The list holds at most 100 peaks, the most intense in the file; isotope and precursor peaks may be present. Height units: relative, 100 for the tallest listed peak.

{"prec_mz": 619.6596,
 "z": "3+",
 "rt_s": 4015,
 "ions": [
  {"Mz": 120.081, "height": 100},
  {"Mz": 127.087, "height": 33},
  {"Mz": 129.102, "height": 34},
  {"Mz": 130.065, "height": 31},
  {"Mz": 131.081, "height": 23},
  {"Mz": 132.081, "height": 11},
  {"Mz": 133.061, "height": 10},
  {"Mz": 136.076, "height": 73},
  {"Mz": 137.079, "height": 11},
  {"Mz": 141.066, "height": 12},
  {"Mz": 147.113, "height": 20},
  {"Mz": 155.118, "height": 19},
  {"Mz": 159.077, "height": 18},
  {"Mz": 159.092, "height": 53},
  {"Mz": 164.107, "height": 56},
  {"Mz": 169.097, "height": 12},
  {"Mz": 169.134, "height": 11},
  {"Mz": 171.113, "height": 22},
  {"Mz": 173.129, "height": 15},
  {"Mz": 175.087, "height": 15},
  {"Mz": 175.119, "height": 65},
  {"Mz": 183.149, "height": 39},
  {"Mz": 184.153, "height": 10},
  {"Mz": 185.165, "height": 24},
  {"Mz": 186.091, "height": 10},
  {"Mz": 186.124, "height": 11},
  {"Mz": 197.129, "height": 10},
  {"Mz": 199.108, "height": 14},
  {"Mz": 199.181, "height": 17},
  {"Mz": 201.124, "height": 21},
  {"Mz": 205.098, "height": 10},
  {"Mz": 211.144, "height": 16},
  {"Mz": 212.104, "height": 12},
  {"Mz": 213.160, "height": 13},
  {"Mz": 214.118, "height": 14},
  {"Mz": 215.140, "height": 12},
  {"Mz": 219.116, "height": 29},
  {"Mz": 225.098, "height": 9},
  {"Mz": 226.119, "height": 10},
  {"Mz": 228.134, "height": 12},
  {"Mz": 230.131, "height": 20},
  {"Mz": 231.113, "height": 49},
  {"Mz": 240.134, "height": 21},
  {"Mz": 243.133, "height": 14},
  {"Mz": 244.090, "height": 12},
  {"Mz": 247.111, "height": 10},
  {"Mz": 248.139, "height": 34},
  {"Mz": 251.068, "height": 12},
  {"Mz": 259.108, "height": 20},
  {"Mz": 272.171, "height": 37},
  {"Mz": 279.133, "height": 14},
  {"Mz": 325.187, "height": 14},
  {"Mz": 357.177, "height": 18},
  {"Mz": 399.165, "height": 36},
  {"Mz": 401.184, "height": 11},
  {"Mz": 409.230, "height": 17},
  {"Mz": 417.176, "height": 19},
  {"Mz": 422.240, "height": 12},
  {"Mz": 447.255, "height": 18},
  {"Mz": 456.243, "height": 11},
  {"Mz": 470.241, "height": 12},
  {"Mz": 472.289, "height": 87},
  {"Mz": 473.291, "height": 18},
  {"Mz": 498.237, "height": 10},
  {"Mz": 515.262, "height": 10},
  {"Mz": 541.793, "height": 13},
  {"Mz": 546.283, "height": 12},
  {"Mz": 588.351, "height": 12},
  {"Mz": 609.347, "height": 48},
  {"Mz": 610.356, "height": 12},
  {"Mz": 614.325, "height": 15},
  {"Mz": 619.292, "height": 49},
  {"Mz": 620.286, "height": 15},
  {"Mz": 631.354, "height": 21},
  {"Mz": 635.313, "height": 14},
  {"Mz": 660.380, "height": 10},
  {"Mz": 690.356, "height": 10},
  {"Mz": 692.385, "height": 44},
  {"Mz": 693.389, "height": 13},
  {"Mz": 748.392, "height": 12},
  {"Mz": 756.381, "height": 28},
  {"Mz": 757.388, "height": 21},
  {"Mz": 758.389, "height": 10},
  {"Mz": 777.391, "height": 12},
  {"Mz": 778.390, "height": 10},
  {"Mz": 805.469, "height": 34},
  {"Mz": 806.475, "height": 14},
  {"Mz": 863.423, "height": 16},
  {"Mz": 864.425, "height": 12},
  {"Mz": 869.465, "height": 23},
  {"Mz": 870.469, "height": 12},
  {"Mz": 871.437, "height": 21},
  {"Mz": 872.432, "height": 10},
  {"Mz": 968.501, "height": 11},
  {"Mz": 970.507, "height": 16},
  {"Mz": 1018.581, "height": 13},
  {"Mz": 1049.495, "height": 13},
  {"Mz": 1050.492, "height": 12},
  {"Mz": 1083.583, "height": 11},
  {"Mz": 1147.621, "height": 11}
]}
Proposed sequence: QFGTVLENVIM[Oxidation]HPVTR (probable)
Formula: C82H133N23O24S; Monoisotopic mass: 1855.9615 Da; Mass error: -2.4 ppm; Share of listed intensity explained: 36%; Bonds covered: 6 of 15; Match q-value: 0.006; Protein match: phosphoenolpyruvate carboxykinase (ATP) (PTSG_03233, F2U4L5); Position in protein: 323-338; Species: Salpingoeca rosetta; Neutral mass: 1855.957 Da; Order taken from the database: Q1-E7, N8-V9, P13-T15
Ion assignments: y1 at 175.119, y4 at 472.289, y5 at 609.347, y6 at 756.381, y7 at 869.465, y9²⁺ at 541.793, y4-NH3²⁺ at 228.134, y6-CH4SO at 692.385, y7-CH4SO at 805.469, y9-CH4SO at 1018.581, y10-CH4SO at 1147.621, b2-NH3 at 259.108, b4-NH3 at 417.176, b5-H2O at 515.262, b8-H2O at 871.437, b9-H2O at 970.507, b10-H2O at 1083.583, a2 at 248.139, internal-LEN at 357.177, internal-VLEN at 456.243, immonium F at 120.081, y4 M+1 at 473.291, y5 M+1 at 610.356, y6-CH4SO M+1 at 693.389, y6 M+1 at 757.388, y6 M+2 at 758.389, y7-CH4SO M+1 at 806.475, y7 M+1 at 870.469

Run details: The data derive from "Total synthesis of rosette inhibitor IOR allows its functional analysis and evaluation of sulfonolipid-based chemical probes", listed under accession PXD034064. Digestion protease: trypsin.